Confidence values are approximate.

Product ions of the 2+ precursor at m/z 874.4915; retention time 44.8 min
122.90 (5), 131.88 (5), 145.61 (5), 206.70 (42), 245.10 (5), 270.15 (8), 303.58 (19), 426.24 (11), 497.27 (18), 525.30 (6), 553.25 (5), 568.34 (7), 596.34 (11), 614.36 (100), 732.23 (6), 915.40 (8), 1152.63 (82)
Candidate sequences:
* APTLNVPGLGVDPLTQR (high)
PTMs: none | Mass error: +3.2 ppm | Intensity explained: 69% | Cleavages seen: 4 of 16
Marked peaks: y5 at 614.36; y11 at 1152.63; b5 at 497.27; PTLN internal at 426.24; b6 at 596.34; b3 at 270.15; a6 at 568.34

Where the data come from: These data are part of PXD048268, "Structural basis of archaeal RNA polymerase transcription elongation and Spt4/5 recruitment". Biological source: Pyrococcus furiosus. Recorded for this sample: strain: HisOnly; material: His-tag affinity eluate from cell lysate; genotype: plasmid expressing 6xHis-tag only; treatment: pulldown bait: His-tag only (control); time: 12 hours growth; medium: half-strength SME with yeast extract, peptone, pyruvate; setting: 95 °C, anaerobic. The peptides come from proteins digested with trypsin. Analysis was carried out on Q Exactive HF.